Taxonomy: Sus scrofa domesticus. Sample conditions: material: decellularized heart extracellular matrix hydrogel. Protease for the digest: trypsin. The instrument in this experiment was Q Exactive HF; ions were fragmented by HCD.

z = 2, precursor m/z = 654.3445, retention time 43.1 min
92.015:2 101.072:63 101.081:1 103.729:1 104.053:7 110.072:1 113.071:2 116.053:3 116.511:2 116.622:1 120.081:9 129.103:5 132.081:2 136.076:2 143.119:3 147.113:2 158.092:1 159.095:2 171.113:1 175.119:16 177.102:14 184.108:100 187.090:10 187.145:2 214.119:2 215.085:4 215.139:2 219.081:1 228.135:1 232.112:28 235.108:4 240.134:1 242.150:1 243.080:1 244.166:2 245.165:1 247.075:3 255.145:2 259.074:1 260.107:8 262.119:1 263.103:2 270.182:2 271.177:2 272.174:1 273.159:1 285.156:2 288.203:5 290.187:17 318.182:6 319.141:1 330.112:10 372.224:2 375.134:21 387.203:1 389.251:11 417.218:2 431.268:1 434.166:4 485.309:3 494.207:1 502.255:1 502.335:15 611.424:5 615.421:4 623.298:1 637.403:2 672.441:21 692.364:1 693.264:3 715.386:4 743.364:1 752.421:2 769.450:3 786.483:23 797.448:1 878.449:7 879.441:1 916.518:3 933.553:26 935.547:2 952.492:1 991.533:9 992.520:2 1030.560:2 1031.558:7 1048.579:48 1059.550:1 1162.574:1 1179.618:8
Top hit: [Carbamidomethyl]-AMDFNGILTIR (85%)
PTMs: carbamidomethylation on the N-terminus
Elemental formula: C57H94N16O17S
Precursor mass error: +3.1 ppm
Backbone bonds with an ion: 10 of 10
Order not fixed by the main ion series: none
Peak assignments:
101.07 → a1+
104.05 → imm(M)
120.08 → imm(F)
143.12 → internal GI-CO
158.09 → y1-NH3+
171.11 → internal GI
175.12 → y1+
187.15 → internal LT-CO
215.14 → internal LT
219.08 → internal MD-CO
232.11 → a2+
235.11 → internal DF-CO
247.08 → internal MD
260.11 → b2+
262.12 → internal FN
263.10 → internal DF
271.18 → y2-NH3+
285.16 → internal NGI
288.20 → y2+
319.14 → internal FNG
372.22 → y3-NH3+
375.13 → b3+
389.25 → y3+
434.17 → internal DFNG
485.31 → y4-NH3+
502.34 → y4+
615.42 → y5+
672.44 → y6+
693.26 → b6+
769.45 → y7-NH3+
786.48 → y7+
916.52 → y8-NH3+
933.55 → y8+
1030.56 → y9-H2O+
1031.56 → y9-NH3+
1048.58 → y9+
1179.62 → y10+